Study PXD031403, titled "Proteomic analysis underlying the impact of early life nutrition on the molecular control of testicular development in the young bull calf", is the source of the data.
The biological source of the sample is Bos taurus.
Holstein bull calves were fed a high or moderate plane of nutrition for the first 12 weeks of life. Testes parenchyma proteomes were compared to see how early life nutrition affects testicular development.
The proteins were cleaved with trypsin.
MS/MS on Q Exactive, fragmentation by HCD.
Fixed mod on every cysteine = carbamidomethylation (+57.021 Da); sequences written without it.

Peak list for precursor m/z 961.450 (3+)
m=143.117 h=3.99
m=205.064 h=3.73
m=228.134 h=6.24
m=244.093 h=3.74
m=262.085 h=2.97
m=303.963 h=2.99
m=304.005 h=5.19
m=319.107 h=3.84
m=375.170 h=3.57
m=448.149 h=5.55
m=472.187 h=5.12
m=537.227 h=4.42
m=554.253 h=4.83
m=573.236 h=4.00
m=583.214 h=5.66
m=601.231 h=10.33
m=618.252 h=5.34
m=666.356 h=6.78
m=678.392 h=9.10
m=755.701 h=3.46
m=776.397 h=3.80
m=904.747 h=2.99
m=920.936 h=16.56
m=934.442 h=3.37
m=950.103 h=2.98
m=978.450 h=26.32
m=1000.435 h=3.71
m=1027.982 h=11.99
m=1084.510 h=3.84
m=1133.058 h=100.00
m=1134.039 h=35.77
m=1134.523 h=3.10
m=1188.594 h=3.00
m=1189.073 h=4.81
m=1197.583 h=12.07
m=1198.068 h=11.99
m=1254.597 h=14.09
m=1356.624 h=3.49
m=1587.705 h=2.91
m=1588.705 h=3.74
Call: GIGM(ox)NEPLVDCEGYPRADVDLYQVR
Est. probability: 99%
Mods: oxidation on M4 | Chemical formula: C123H192N34O42S2 | Explained intensity: 73% | Backbone bonds with an ion: 11 of 24 | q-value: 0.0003 | Observed mass: 2881.328 Da
Assignments: {"678.392": "y_5", "666.356": "y_11 2+", "776.397": "y_13 2+", "920.936": "y_15 2+", "978.450": "y_16 2+", "1027.982": "y_17 2+", "1133.058": "y_19 2+", "1197.583": "y_20 2+", "1254.597": "y_21 2+", "1356.624": "y_23 2+", "904.747": "y_23 3+", "228.134": "b_3", "375.170": "b_4", "618.252": "b_6", "1189.073": "y_20-NH3 2+", "472.187": "b_5-NH3", "554.253": "b_6-CH4SO", "601.231": "b_6-NH3", "143.117": "a_2", "205.064": "GM(ox) internal", "244.093": "NE internal", "262.085": "M(ox)N internal", "319.107": "GM(ox)N internal", "448.149": "GM(ox)NE internal"}